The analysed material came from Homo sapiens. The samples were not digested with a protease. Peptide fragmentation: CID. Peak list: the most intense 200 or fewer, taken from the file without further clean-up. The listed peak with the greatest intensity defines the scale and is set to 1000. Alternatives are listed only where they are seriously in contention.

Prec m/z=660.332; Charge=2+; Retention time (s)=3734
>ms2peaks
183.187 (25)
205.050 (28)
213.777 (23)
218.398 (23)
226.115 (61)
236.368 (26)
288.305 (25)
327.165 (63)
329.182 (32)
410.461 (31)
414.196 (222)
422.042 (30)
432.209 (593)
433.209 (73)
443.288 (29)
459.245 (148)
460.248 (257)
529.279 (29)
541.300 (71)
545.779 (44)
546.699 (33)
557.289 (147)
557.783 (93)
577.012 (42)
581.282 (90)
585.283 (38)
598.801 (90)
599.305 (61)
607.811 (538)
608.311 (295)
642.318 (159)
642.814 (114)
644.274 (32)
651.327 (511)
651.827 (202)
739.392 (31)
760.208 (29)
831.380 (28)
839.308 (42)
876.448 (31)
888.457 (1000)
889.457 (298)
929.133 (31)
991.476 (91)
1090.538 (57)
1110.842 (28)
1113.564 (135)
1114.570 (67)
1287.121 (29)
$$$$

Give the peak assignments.
y4 432.209
y7 739.392
y8 876.448
y9 991.476
y10 1090.538
y10^2 545.779
b4 329.182
b9 888.457
b11 1113.564
b11^2 557.289
b12^2 607.811
y4-H2O 414.196
b12-H2O^2 598.801
prec-H2O^2 651.327
int(PQT) 327.165
y4 isotope 433.209
b12-H2O^2 isotope 599.305
b12^2 isotope 608.311
prec-H2O^2 isotope 651.827
b9 isotope 889.457
b11 isotope 1114.570

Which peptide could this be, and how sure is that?
1. SAAVDHPPLPQTS (99%)

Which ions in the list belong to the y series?
y4, y7, y8, y9 and y10.

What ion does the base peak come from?
The ion b9 accounts for m/z 888.457: the first 9 residues (SAAVDHPPL), charge 1+.

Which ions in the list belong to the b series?
b4, b9, b11 and b12.

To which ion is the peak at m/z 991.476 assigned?
Ion: y9. m/z: 991.476. Corresponds to the last 9 residues (DHPPLPQTS), charge 1+.